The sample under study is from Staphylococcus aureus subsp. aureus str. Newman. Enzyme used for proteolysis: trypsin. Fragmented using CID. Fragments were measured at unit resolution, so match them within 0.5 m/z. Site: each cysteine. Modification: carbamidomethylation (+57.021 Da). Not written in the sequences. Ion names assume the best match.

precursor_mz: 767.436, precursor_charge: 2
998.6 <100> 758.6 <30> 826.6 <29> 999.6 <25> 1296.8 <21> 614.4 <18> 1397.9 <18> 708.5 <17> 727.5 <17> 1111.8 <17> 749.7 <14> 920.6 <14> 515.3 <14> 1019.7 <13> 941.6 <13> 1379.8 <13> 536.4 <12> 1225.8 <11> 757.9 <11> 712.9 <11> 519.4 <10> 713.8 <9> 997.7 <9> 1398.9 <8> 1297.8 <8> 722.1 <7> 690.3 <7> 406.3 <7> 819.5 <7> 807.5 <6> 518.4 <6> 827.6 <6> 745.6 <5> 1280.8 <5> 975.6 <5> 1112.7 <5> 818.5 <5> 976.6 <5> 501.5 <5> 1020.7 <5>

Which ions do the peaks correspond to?
515.3 y4; 614.4 y5 +V; 727.5 y6 +I; 826.6 y7 +V; 941.6 y8 +D; 998.6 y9 +G; 1111.8 y10 +I; 1225.8 y11 +N; 1296.8 y12 +A; 1397.9 y13 +T; 536.4 b5; 708.5 b7 +GD; 807.5 b8 +V; 920.6 b9 +I; 1019.7 b10 +V; 1280.8 b12 +CT; 1379.8 b13 +V; 406.3 b4-NH3; 518.4 b5-H2O; 519.4 b5-NH3; 758.6 p-H2O++; 827.6 y7 isotope; 999.6 y9 isotope; 1020.7 b10 isotope; 1112.7 y10 isotope; 1297.8 y12 isotope; 1398.9 y13 isotope

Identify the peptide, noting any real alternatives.
* K(+8)TANIGDVIVCTVK(+8): firm, 99%

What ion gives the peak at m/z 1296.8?
m/z: 1296.8 | Ion: y12 | Description: the last 12 residues (ANIGDVIVCTVK), charge 1+